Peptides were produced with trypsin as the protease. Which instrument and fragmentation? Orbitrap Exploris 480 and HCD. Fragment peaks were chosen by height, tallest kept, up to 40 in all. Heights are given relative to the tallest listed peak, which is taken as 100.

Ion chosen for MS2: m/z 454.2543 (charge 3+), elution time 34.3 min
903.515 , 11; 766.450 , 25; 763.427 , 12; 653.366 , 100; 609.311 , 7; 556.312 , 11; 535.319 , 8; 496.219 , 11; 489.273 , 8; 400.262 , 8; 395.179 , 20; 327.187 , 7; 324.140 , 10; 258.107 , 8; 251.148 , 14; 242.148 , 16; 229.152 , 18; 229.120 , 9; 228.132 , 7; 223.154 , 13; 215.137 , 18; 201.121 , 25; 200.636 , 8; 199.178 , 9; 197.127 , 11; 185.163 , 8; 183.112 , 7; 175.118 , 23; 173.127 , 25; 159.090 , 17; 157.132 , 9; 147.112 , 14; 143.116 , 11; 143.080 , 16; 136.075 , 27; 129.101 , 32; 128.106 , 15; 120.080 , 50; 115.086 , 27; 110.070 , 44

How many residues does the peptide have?
Peptide length = 13 residues.

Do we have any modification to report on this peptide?
None.

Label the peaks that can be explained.
175.118 y1; 556.312 y6; 653.366 y7; 327.187 y7++; 766.450 y8; 903.515 y9; 201.121 b2; 183.112 b2-H2O; 173.127 a2; 223.154 HL-CO internal; 251.148 HL internal; 324.140 WH internal; 395.179 AWH internal; 110.070 imm H; 159.090 imm W

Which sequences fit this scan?
VTAWHLPGGPGIR
Chance of being right: 99%

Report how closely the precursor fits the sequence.
The calculated m/z is 454.2543, so the error is -0.1 ppm.